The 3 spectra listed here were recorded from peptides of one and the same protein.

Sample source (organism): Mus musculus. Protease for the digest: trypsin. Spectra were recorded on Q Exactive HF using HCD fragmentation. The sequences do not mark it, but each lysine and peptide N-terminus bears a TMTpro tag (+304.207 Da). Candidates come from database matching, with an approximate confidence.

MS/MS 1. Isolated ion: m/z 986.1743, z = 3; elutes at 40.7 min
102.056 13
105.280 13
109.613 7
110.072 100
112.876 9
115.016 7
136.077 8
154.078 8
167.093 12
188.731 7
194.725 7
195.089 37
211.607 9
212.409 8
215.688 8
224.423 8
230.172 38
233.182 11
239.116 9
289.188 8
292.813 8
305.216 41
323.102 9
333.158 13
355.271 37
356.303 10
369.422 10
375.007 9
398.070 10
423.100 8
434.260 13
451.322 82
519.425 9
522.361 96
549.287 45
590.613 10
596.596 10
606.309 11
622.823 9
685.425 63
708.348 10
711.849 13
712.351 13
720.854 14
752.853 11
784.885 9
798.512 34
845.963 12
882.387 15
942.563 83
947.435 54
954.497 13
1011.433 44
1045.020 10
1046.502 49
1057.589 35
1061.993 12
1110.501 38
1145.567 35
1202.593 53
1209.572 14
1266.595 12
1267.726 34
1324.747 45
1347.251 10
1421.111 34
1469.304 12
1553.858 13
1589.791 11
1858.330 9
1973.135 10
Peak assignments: 102.06: Imm-E | 110.07: Imm-H | 136.08: Imm-Y | 167.09: internal GH-CO | 195.09: internal GH | 239.12: internal HT | 305.22: cleaved tag | 434.26: b1 | 451.32: y1 | 522.36: y2 | 549.29: b2 | 606.31: b3 | 685.43: y3 | 752.85: b11^2+ | 798.51: y4 | 845.96: y13^2+ | 882.39: b5 | 942.56: y6 | 947.44: b6-CH4SO | 1011.43: b6 | 1046.50: b7-CH4SO | 1057.59: y7 | 1110.50: b7 | 1145.57: b8-CH4SO | 1202.59: b9-CH4SO | 1209.57: b8 | 1266.60: b9 | 1267.73: y9 | 1324.75: y10 | 1553.86: y12
Peptide call: EDGM[Oxidation]EEVVGHTQGPLDGSLYAK (0.99)

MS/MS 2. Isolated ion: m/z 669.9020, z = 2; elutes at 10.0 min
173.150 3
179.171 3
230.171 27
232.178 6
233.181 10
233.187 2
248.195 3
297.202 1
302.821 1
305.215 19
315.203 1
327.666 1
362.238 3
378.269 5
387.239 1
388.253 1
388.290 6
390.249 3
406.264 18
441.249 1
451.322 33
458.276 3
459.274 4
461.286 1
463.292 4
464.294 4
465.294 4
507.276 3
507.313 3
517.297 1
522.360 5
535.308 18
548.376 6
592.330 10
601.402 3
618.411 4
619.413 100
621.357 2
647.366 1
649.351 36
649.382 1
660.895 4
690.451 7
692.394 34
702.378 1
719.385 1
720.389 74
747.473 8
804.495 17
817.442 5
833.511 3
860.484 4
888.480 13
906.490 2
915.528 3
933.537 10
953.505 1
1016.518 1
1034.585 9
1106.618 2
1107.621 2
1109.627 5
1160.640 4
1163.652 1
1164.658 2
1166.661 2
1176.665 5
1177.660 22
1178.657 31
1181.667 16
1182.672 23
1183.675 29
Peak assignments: 305.22: cleaved tag | 378.27: a1 | 406.26: b1 | 451.32: y1 | 507.31: a2 | 517.30: b2-H2O | 522.36: y2 | 535.31: b2 | 592.33: b3 | 601.40: y3-H2O | 619.41: y3 | 621.36: a4 | 649.35: b4 | 660.90: precursor-H2O^2+ | 690.45: y4 | 692.39: a5 | 702.38: b5-H2O | 720.39: b5 | 747.47: y5 | 804.50: y6 | 817.44: b6 | 860.48: a7 | 888.48: b7 | 915.53: y7-H2O | 933.54: y7
Peptide call: TEGGAPAK (0.99)

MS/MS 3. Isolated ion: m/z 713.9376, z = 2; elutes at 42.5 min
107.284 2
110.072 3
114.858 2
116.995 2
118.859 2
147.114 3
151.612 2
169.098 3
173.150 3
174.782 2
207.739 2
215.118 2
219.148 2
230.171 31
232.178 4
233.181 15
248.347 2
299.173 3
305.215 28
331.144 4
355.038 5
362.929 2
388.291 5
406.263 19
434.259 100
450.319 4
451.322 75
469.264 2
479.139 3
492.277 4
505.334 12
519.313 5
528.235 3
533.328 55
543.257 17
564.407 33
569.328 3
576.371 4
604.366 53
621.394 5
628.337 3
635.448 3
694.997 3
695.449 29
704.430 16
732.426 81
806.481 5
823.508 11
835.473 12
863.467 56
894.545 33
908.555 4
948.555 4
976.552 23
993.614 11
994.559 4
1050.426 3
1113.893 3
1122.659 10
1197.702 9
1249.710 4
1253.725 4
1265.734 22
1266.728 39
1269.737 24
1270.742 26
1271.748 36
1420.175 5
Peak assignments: 299.17: internal VAQ | 305.22: cleaved tag | 331.14: internal AQM | 406.26: a1 | 434.26: b1 | 451.32: y1 | 505.33: a2 | 533.33: b2 | 564.41: y2 | 576.37: a3 | 604.37: b3 | 695.45: y3 | 704.43: a4 | 732.43: b4 | 806.48: y4-NH3 | 823.51: y4 | 835.47: a5 | 863.47: b5 | 894.55: y5 | 948.56: a6 | 976.55: b6 | 993.61: y6
Peptide call: EVAQMLK (0.99)

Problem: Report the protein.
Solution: Tensin-1 (Tns1, E9Q0S6).